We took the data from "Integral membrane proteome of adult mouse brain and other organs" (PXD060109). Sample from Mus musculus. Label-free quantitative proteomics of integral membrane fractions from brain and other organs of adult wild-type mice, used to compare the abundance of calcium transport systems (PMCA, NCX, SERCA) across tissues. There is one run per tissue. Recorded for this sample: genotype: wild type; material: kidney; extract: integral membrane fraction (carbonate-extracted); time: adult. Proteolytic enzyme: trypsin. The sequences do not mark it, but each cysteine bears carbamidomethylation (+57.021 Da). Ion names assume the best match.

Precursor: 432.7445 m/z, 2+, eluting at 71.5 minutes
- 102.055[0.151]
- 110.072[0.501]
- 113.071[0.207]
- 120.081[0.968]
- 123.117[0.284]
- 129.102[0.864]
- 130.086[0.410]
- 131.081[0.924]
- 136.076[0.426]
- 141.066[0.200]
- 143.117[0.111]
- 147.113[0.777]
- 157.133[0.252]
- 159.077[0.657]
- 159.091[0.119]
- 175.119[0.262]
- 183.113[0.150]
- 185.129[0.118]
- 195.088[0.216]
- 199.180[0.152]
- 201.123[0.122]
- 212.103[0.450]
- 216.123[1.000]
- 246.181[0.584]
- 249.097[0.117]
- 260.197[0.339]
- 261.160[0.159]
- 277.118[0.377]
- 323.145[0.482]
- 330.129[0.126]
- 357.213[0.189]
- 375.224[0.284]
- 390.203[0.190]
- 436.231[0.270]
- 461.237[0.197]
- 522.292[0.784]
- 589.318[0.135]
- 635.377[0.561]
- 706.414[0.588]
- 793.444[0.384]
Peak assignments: y1 +K = 147.113, y2 +V = 246.181, y3 +E = 375.224, y4 +F = 522.292, y5 +L = 635.377, y6 +A = 706.414, y7 +S = 793.444, b2 +AS = 159.077, y1-H2O = 129.102, y1-NH3 = 130.086, y3-H2O = 357.213, b2-H2O = 141.066, b3-H2O = 212.103, a2 = 131.081, int AL-CO = 157.133, int AL = 185.129, int LF = 261.160, int FE = 277.118, int LFE = 390.203, int ALFE = 461.237, immonium E = 102.055, immonium F = 120.081
Proposed sequence: ASALFEVK
Estimated confidence: near certain
Other contenders: none close
Modifications: none; Molecular formula: C40H65N9O12; Calculated monoisotopic mass: 863.4753 Da; Species: Mus musculus; Specificity: one end was not made by the enzyme